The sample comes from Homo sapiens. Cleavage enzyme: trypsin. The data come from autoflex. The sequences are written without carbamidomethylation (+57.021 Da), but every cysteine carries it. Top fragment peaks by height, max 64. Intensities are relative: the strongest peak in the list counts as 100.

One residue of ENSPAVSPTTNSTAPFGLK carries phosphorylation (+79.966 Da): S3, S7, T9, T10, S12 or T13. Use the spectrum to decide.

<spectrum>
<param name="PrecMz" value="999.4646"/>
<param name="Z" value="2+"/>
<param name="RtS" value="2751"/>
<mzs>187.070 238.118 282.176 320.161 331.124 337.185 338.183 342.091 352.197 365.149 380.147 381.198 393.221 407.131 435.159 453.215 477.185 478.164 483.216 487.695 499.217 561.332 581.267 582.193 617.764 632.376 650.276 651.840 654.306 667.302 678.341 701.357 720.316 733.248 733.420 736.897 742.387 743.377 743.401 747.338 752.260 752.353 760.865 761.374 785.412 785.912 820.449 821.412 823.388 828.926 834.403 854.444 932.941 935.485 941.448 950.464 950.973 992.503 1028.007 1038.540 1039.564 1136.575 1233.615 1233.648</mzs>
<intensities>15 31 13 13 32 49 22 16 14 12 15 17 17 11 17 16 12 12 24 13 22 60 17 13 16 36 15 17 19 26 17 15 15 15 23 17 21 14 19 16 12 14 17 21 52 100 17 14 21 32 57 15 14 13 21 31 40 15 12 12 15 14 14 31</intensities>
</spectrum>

There is a fit between y11 at 1136.575 and y12 at 1233.648 and S7, and none between y11 at 1136.575 and y12 at 1233.648 and T9. S7, not T10, is consistent with y11 at 1136.575 and y12 at 1233.648. The signal assigned to b3 at 331.124, b5 at 499.217 and y16++ at 834.403 is compatible with S7 and not with S3. Site assignment: S7 (ENSPAVS[Phospho]PTTNSTAPFGLK).

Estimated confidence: 0.99
Fragment matches: 561.332 -> y5, 632.376 -> y6, 733.420 -> y7, 820.449 -> y8, 1136.575 -> y11, 1233.648 -> y12, 834.403 -> y16++, 331.124 -> b3, 499.217 -> b5, 651.840 -> y13-H3PO4++, 736.897 -> y15-H3PO4++, 785.412 -> y16-H3PO4++, 828.926 -> y17-H3PO4++, 581.267 -> b6-NH3, 667.302 -> b7-H3PO4, 950.464 -> prec-H3PO4++, 435.159 -> internal PAVS[Phospho], 950.973 -> prec-H3PO4++ isotope